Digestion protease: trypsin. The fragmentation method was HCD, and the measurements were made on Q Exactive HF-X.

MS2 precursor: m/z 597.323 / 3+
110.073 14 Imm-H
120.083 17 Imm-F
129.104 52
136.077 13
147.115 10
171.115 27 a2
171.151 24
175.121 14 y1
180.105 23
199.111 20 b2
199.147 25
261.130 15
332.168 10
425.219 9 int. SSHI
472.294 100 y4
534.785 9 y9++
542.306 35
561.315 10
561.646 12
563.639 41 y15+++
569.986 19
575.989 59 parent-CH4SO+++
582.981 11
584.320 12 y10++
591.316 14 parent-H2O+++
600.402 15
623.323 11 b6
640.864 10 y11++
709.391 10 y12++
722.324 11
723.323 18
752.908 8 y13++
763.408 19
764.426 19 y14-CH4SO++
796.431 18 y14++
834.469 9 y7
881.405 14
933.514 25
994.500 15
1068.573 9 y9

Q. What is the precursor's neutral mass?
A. Multiplying (m/z − 1.00728) by 3 gives a neutral mass of 1788.947 Da.

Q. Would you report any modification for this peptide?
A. Yes - oxidation on M11.

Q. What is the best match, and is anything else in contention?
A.
1. TPSSHIVSFSM[+15.9949]KPVTR 0.99